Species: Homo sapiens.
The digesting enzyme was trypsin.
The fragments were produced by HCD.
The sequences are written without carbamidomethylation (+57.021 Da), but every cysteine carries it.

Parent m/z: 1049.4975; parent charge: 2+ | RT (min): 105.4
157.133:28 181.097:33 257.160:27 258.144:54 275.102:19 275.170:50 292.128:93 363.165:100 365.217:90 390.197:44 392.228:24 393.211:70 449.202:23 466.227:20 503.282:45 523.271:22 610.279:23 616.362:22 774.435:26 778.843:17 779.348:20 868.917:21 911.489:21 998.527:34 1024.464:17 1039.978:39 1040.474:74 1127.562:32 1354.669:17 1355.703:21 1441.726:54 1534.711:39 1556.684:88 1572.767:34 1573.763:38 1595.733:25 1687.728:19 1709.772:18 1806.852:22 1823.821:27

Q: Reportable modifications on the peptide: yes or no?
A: Nope.

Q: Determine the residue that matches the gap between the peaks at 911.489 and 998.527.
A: A difference of 87.038 is observed; it matches serine (S), residue mass 87.032.

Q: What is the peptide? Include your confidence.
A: YQAYMSNLESHSAILDQK, probability 99%

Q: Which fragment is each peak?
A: y2-H2O (257.16) | y2-NH3 (258.14) | b2-NH3 (275.10) | y2 (275.17) | b2 (292.13) | b3 (363.17) | y3 (390.20) | y4 (503.28) | y5 (616.36) | y7 (774.44) | y8 (911.49) | y9 (998.53) | precursor-H2O++ (1040.47) | y10 (1127.56) | y12 (1354.67) | y13 (1441.73) | y14 (1572.77) | y14 13C (1573.76) | b14 (1595.73) | y16 (1806.85) | b16 (1823.82)

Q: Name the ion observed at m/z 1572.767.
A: The ion observed at m/z 1572.767 is y14. It represents the last 14 residues (MSNLESHSAILDQK), charge 1+.

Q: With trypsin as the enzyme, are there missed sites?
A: No site was missed.

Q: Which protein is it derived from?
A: Kinetochore protein NDC80 homolog (NDC80, O14777), residues 310 to 327.

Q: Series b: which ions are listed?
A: b2, b3, b14 and b16.